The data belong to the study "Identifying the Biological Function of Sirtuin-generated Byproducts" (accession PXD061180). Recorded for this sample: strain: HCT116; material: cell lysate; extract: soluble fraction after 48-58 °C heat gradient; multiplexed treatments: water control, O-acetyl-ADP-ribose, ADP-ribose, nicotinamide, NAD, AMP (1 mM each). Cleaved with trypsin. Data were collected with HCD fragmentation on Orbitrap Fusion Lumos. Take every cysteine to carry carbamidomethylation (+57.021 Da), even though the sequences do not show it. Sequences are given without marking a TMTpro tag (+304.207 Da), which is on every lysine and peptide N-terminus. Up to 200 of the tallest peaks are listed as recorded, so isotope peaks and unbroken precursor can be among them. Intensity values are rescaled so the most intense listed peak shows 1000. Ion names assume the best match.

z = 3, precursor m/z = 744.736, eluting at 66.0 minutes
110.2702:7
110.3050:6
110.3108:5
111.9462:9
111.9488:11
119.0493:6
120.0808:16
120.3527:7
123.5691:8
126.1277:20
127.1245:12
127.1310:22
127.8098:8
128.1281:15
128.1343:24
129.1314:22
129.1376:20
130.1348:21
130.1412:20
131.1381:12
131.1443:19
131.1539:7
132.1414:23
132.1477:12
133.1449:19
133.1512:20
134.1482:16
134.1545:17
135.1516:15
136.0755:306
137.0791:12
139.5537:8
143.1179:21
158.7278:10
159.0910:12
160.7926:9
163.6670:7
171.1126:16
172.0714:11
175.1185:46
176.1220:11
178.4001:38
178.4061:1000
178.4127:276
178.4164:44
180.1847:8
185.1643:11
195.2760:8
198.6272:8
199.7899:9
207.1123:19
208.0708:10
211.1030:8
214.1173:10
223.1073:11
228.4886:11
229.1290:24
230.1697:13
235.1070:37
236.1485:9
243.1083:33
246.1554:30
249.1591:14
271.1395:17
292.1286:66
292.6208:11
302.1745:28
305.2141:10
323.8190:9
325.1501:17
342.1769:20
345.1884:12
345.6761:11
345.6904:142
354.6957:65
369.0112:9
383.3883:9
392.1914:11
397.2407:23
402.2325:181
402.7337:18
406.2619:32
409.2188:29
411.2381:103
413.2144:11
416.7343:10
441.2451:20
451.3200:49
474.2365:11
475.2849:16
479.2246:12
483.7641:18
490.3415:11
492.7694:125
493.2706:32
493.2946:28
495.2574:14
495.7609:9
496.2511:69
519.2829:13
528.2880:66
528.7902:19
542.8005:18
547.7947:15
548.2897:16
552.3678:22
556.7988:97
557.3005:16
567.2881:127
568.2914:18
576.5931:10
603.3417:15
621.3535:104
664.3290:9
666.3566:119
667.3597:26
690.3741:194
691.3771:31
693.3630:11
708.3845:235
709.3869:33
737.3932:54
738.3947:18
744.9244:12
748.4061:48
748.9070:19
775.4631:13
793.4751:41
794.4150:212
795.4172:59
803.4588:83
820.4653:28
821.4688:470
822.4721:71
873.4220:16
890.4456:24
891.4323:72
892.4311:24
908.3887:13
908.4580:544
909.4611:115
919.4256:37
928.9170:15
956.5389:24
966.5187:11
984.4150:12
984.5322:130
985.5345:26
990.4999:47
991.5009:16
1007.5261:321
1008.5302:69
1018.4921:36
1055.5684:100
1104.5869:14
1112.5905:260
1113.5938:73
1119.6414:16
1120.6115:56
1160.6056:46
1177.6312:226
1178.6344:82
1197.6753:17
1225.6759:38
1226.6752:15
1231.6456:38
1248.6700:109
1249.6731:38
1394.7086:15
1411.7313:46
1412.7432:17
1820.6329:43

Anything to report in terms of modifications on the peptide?
No, nothing to report.

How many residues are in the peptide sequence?
The peptide has 19 residues.

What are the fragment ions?
y1 +R at 175.1185; y2 +A at 246.1554; y3 +Y at 409.2188; y4 +S at 496.2511; y5 +A at 567.2881; y6 +V at 666.3566; y7 +A at 737.3932; y8 +G at 794.4150; y9 +N at 908.4580; y10 +V at 1007.5261; y11 +L at 1120.6115; y12 +G at 1177.6312; y13 +A at 1248.6700; y14 +Y at 1411.7313; b1 +T at 406.2619; b2 +S at 493.2946; b3 +Q at 621.3535; b4 +S at 708.3845; b5 +L at 821.4688; b6 +Y at 984.5322; b7 +A at 1055.5684; b8 +G at 1112.5905; b9 +L at 1225.6759; y2-NH3 at 229.1290; y3-NH3 at 392.1914; y4-NH3 at 479.2246; y9-H2O at 890.4456; y9-NH3 at 891.4323; y10-NH3 at 990.4999; y10-H2O^2 at 495.2574; y12-NH3 at 1160.6056; y13-NH3 at 1231.6456; y14-NH3 at 1394.7086; b2-H2O at 475.2849; b3-H2O at 603.3417; b4-H2O at 690.3741; b5-H2O at 803.4588; b6-H2O at 966.5187; a5 at 793.4751; a6 at 956.5389; a9 at 1197.6753; int(GL-CO) at 143.1179; int(GL) at 171.1126; int(NG) at 172.0714; int(YA-CO) at 207.1123; int(VN) at 214.1173; int(YA) at 235.1070; int(NGA) at 243.1083; int(VNG) at 271.1395; int(YAG) at 292.1286; int(VNGA) at 342.1769; Imm-Y at 136.0755; tag ion at 305.2141; tag reporter at 126.1277; tag reporter at 127.1245; tag reporter at 127.1310; tag reporter at 128.1281; tag reporter at 128.1343; tag reporter at 129.1314; tag reporter at 129.1376; tag reporter at 130.1348; tag reporter at 130.1412; tag reporter at 131.1381; tag reporter at 131.1443; tag reporter at 132.1414; tag reporter at 132.1477; tag reporter at 133.1449; tag reporter at 133.1512; tag reporter at 134.1482; tag reporter at 134.1545; tag reporter at 135.1516; Imm-Y+i at 137.0791; y1+i at 176.1220; y10-H2O^2+i at 495.7609; y5+i at 568.2914; y6+i at 667.3597; b4-H2O+i at 691.3771; b4+i at 709.3869; y7+i at 738.3947; y8+i at 795.4172; b5+i at 822.4721; y9-NH3+i at 892.4311; y9+i at 909.4611; b6+i at 985.5345; y10-NH3+i at 991.5009; y10+i at 1008.5302; b8+i at 1113.5938; y12+i at 1178.6344; b9+i at 1226.6752; y13+i at 1249.6731; y14+i at 1412.7432

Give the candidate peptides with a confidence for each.
TSQSLYAGLVNGAVASYAR
Conf.: 99%
Other contenders: none in contention

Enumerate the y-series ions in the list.
y1, y2, y3, y4, y5, y6, y7, y8, y9, y10, y11, y12, y13 and y14.

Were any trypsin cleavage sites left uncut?
Missed sites: 0.

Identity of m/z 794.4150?
Identity of m/z 794.4150: y8 - the last 8 residues (GAVASYAR), charge 1+.

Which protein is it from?
Rho guanine nucleotide exchange factor 10 (ARHGEF10, O15013), residues 1031 to 1049.